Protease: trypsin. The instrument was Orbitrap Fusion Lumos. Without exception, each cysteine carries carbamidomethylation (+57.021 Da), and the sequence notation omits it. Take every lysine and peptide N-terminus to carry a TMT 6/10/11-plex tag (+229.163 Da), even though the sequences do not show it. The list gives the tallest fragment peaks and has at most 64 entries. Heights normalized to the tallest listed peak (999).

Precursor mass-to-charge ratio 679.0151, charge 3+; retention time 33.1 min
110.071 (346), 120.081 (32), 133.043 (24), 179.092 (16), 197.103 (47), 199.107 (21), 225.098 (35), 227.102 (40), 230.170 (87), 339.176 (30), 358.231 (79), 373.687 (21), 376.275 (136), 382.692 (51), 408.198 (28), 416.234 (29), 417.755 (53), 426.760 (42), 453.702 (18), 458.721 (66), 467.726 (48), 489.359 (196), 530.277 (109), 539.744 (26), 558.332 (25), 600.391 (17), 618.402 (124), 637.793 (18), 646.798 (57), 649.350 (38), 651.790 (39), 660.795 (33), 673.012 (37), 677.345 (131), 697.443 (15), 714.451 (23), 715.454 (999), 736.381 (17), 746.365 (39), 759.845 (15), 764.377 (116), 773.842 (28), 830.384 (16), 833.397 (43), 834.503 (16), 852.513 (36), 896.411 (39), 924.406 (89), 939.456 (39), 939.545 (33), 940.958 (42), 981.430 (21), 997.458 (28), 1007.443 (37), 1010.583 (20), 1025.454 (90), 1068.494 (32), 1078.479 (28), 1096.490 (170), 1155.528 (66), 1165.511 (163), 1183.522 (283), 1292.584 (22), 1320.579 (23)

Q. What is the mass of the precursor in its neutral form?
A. The value is 2034.023 Da, the product of (m/z − 1.00728) and 3.

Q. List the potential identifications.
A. GENFSCTASHPELK, very high, 99%

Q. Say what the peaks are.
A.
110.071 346 immonium H
120.081 32 immonium F
133.043 24 immonium C(cam)
179.092 16 none
197.103 47 internal SH-CO
199.107 21 internal PE-CO
225.098 35 internal SH
227.102 40 internal PE
230.170 87 intact tag
339.176 30 none
358.231 79 y4++
373.687 21 none
376.275 136 y1+
382.692 51 none
408.198 28 none
416.234 29 b2+
417.755 53 y5-H2O++
426.760 42 y5++
453.702 18 none
458.721 66 none
467.726 48 none
489.359 196 y2+
530.277 109 b3+
539.744 26 none
558.332 25 none
600.391 17 y3-H2O+
618.402 124 y3+
637.793 18 none
646.798 57 none
649.350 38 a4+
651.790 39 b10-H2O++
660.795 33 b10++
673.012 37 precursor-H2O+++
677.345 131 b4+
697.443 15 y4-H2O+
714.451 23 none
715.454 999 y4+
736.381 17 a5+
746.365 39 b5-H2O+
759.845 15 none
764.377 116 b5+
773.842 28 b12++
830.384 16 b13++
833.397 43 none
834.503 16 y5-H2O+
852.513 36 y5+
896.411 39 a6+
924.406 89 b6+
939.456 39 none
939.545 33 y6+
940.958 42 none
981.430 21 none
997.458 28 a7+
1007.443 37 b7-H2O+
1010.583 20 y7+
1025.454 90 b7+
1068.494 32 a8+
1078.479 28 b8-H2O+
1096.490 170 b8+
1155.528 66 a9+
1165.511 163 b9-H2O+
1183.522 283 b9+
1292.584 22 a10+
1320.579 23 b10+

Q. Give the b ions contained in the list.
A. b2, b3, b4, b5, b6, b7, b8, b9, b10, b12 and b13.